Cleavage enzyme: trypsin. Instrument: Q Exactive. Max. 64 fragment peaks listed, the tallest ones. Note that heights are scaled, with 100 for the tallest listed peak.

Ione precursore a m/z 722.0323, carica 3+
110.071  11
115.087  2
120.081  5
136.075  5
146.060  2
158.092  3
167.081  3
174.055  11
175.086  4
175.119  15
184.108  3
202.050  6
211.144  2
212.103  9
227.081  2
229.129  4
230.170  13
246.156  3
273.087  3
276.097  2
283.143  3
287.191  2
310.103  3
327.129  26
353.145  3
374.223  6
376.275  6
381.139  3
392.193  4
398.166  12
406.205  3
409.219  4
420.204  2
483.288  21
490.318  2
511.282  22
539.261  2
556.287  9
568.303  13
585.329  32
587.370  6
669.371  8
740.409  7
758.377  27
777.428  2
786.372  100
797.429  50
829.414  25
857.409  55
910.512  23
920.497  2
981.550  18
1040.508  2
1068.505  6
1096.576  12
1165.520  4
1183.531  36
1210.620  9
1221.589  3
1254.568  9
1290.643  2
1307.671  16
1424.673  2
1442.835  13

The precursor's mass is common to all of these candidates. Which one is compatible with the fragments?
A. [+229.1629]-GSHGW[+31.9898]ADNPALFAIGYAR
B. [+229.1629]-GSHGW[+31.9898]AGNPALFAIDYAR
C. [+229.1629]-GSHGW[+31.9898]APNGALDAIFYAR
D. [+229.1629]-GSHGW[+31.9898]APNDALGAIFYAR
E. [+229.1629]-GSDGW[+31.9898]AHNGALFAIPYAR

D; [+229.1629]-GSHGW[+31.9898]APNDALGAIFYAR. The b and y ions that match come to 15 for A, 10 for B, 17 for C, 22 for D and 5 for E.

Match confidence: 0.90
Interpreted peaks: 175.12 [y_1], 246.16 [y_2], 409.22 [y_3], 556.29 [y_4], 669.37 [y_5], 740.41 [y_6], 797.43 [y_7], 910.51 [y_8], 981.55 [y_9], 1096.58 [y_10], 1210.62 [y_11], 1307.67 [y_12], 287.19 [b_1], 374.22 [b_2], 511.28 [b_3], 568.30 [b_4], 786.37 [b_5], 857.41 [b_6], 1068.51 [b_8], 1183.53 [b_9], 1254.57 [b_10], 1424.67 [b_12], 158.09 [y_1-NH3], 229.13 [y_2-NH3], 392.19 [y_3-NH3], 539.26 [y_4-NH3], 1290.64 [y_12-NH3], 420.20 [b_6-H2O 2+], 1165.52 [b_9-H2O], 483.29 [a_3], 758.38 [a_5], 829.41 [a_6], 1040.51 [a_8], 184.11 [int(PN-CO)], 212.10 [int(PN)], 276.10 [int(GW[+31.9898])], 327.13 [int(PND)], 398.17 [int(APND)], 110.07 [immonium H], 120.08 [immonium F], 136.08 [immonium Y], 230.17 [intact tag]